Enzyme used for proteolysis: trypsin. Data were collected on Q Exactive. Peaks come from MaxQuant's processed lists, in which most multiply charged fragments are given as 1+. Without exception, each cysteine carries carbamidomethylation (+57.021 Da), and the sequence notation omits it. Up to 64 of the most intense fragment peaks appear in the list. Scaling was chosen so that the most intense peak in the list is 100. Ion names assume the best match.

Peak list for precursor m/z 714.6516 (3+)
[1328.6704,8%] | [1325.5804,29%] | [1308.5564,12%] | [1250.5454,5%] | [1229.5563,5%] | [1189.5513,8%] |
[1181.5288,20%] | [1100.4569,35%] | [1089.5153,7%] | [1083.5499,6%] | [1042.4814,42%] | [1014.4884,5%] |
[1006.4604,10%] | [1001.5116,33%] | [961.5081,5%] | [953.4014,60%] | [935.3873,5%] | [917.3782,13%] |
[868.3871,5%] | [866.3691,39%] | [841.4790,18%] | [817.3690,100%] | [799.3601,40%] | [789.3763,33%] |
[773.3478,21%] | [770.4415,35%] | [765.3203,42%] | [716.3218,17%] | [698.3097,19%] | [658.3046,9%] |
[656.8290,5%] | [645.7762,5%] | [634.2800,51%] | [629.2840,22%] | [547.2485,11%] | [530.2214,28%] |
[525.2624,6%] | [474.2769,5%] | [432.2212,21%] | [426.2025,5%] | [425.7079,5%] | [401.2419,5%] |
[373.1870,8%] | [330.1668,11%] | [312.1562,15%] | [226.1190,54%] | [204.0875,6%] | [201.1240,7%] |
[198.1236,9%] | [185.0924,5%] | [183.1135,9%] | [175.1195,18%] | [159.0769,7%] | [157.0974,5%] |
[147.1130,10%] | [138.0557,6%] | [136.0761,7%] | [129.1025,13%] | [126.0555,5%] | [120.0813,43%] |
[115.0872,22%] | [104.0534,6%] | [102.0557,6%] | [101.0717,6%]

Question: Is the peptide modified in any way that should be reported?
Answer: No.

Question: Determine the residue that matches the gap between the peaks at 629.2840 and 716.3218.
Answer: The two peaks differ by 87.0378; this matches serine (S), residue mass 87.0320.

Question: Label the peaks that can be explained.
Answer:
175.1195,y1
432.2212,y3
547.2485,y4
634.2800,y5
765.3203,y6
866.3691,y7
953.4014,y8
1325.5804,y11
530.2214,b4
629.2840,b5
716.3218,b6
817.3690,b7
1042.4814,b9
1189.5513,b10
935.3873,y8-H2O
1308.5564,y11-NH3
698.3097,b6-H2O
799.3601,b7-H2O
789.3763,a7
1014.4884,a9
198.1236,int PQ-CO
226.1190,int PQ
373.1870,int PQF
101.0717,immonium Q
102.0557,immonium E
104.0534,immonium M
120.0813,immonium F

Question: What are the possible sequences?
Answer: {"REEDVSTPQFSTMSDQER": "very high"}

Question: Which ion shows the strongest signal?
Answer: The ion b7 accounts for m/z 817.3690: the first 7 residues (REEDVST), charge 1+.

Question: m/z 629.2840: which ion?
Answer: Peak at m/z 629.2840, assigned b5: the first 5 residues (REEDV), charge 1+.